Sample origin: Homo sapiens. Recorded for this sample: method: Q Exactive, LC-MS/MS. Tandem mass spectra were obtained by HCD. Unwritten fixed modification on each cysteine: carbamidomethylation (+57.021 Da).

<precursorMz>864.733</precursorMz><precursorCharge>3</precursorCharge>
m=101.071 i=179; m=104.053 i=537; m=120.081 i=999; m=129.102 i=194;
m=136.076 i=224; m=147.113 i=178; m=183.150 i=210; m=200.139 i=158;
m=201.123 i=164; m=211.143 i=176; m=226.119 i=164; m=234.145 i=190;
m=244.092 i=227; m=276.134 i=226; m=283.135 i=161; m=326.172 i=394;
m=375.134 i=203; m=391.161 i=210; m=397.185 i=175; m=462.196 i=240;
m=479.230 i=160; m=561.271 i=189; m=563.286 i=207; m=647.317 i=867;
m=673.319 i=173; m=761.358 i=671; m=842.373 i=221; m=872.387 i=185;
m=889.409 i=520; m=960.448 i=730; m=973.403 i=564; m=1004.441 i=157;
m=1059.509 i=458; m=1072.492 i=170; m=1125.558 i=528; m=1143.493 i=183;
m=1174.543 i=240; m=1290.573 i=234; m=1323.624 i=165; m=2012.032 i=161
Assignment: AAMQDPEVMVAFQDVAQNPANMSK (near certain)
Modifications: none | Calculated monoisotopic mass: 2591.1818 Da | Explained intensity: 73% | Neutral mass: 2591.177 Da
Matched peaks:
- 101.07: imm. Q
- 104.05: imm. M
- 120.08: imm. F
- 129.10: y1-H2O
- 147.11: y1
- 234.15: y2
- 244.09: int QD
- 276.13: int FQ
- 326.17: int PEV
- 375.13: int MQD
- 391.16: int FQD
- 462.20: y4-NH3
- 479.23: y4
- 647.32: y6
- 761.36: y7
- 842.37: b8
- 872.39: y8-NH3
- 889.41: y8
- 960.45: y9
- 973.40: b9
- 1059.51: y10
- 1072.49: b10
- 1174.54: y11
- 1290.57: b12